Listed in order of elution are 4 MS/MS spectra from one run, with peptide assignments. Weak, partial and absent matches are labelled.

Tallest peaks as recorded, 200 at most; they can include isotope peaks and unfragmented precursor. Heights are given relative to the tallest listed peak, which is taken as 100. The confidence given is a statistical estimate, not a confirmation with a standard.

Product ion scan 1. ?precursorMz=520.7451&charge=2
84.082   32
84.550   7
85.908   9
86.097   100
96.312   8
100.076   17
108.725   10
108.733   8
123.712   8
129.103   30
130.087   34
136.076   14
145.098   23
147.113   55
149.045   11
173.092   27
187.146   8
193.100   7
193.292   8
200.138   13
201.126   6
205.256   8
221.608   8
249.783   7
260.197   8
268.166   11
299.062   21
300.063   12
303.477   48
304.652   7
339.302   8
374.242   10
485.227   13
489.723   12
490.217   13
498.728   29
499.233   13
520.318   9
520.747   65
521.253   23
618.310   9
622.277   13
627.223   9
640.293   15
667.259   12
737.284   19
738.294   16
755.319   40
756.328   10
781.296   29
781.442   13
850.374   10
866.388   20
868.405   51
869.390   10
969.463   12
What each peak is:
84.082: imm. K-NH3
86.097: imm. L/I
129.103: y1-H2O
130.087: y1-NH3
145.098: a2
147.113: y1
173.092: b2
260.197: y2
268.166: b3-H2O
374.242: y3
485.227: y8++
520.747: p++
521.253: p++ isotope
622.277: y5-H2O
640.293: y5
667.259: b6
755.319: y6
756.328: y6 isotope
781.296: b7
868.405: y7
969.463: y8
Top hit: ATLDEDNLK with a sodium ion in place of a proton (+21.982 Da); the site is not settled
Conf.: probable, 90%
Source protein: Heat shock 70 kDa protein cognate 4 (Hsc70-4, P11147) | Residues: 551-559

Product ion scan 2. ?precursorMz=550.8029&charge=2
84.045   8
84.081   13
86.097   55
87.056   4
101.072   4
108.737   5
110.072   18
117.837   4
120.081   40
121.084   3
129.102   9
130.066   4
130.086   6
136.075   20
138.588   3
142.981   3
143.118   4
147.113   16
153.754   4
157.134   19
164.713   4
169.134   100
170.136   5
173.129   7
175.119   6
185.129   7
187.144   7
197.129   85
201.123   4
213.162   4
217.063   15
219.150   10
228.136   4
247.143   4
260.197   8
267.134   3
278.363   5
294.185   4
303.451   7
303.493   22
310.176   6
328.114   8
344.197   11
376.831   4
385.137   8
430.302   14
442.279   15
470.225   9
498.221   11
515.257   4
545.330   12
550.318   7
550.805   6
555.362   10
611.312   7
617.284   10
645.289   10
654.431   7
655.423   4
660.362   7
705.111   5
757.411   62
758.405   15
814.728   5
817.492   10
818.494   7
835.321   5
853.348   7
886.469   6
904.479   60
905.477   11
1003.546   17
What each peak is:
84.081: imm. K-NH3
86.097: imm. L/I
120.081: imm. F
121.084: imm. F isotope
129.102: y1-H2O
130.086: y1-NH3
147.113: y1
169.134: a2
170.136: a2 isotope
197.129: b2
219.150: VF-CO internal
247.143: VF internal
260.197: y2
328.114: PDD internal
344.197: b3
385.137: PDDG internal
430.302: y4
498.221: PDDGI internal
545.330: y5
550.805: p++
660.362: y6
757.411: y7
886.469: y8-H2O
904.479: y8
905.477: y8 isotope
1003.546: y9
Top hit: PVFPDDGILK
Conf.: confident, 99%
Calculated mass: 1099.5914 Da

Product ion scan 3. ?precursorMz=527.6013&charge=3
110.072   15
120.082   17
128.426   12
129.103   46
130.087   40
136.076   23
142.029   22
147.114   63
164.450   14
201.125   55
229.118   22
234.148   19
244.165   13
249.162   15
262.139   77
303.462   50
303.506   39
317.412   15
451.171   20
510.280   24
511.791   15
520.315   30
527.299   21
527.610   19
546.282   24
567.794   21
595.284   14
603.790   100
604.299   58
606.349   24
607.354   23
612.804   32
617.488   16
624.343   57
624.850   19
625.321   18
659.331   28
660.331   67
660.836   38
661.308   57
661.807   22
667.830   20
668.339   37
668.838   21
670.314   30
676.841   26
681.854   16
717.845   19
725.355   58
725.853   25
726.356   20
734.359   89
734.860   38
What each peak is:
129.103: y1-H2O
130.087: y1-NH3
136.076: imm. Y
147.114: y1
201.125: a2
229.118: b2
262.139: y2
612.804: y10++
667.830: y11-H2O++
668.339: y11-NH3++
668.838: y11-NH3++ isotope
676.841: y11++
725.355: y12-H2O++
725.853: y12-H2O++ isotope
726.356: y12-H2O++ 2nd isotope
734.359: y12++
734.860: y12++ isotope
Top hit: LDQLIYIPLPDDK and a calcium ion in place of two protons (+37.947 Da), position not fixed by the fragments
Conf.: unlikely, 35%

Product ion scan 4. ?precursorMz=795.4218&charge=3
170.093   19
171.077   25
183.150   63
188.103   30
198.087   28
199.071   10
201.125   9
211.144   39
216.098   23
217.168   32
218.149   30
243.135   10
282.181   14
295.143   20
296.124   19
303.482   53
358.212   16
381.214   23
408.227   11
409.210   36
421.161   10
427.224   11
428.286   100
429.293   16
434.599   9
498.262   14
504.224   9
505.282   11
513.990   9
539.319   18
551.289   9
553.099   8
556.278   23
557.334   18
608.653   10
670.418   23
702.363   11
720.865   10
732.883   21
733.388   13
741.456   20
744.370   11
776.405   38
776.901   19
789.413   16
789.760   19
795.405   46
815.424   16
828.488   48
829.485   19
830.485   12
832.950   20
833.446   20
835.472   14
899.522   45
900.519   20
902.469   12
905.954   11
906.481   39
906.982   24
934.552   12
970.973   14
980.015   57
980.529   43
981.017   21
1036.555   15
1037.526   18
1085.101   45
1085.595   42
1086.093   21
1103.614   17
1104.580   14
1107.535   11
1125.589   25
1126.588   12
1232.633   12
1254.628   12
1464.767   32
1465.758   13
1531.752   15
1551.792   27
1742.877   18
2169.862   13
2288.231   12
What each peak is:
183.150: PI-CO internal
188.103: a2
198.087: b2-H2O
199.071: b2-NH3
201.125: y2-NH3
211.144: PI internal
216.098: b2
218.149: y2
243.135: LE internal
282.181: PLA internal
295.143: b3-H2O
296.124: b3-NH3
358.212: PIF internal
408.227: b4-H2O
409.210: b4-NH3
428.286: y4
429.293: y4 isotope
505.282: PIFF internal
539.319: y5-H2O
556.278: b5-NH3
557.334: y5
670.418: y6
702.363: b6-H2O
732.883: y14++
733.388: y14++ isotope
741.456: y7
776.405: y15++
776.901: y15++ isotope
789.413: p-H2O+++
789.760: p-NH3+++
828.488: y8
829.485: y8 isotope
830.485: y8 2nd isotope
832.950: y16++
833.446: y16++ isotope
899.522: y9
900.519: y9 isotope
902.469: b8-H2O
906.481: y17++
906.982: y17++ isotope
980.015: y18++
1036.555: y19++
1085.101: y20++
1085.595: y20++ isotope
1086.093: y20++ 2nd isotope
1103.614: y11
1254.628: y12
1464.767: y14
1465.758: y14 isotope
1551.792: y15
Top hit: QSPIFFISPIEGFASALEPLAK with a sodium ion in place of a proton (+21.982 Da) (unlocalised)
Conf.: probable, 90%
Source protein: Fatty acid synthase (FASN1, B7Z001) | Residues: 2284-2305

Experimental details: The sample originates from Drosophila melanogaster. Cells were separated with a subcellular protein fractionation kit with an adapted MNase step, then digested by iST with SP3. Peptides were run on nanoLC C18 with a 50-min gradient and DDA on a Q Exactive HF or Orbitrap Exploris 480. Sample conditions: material: cultured cells; medium: Schneider's Drosophila medium; time: 48 h. Peptides were generated by digestion with trypsin. Spectra from Q Exactive HF, fragmentation method HCD.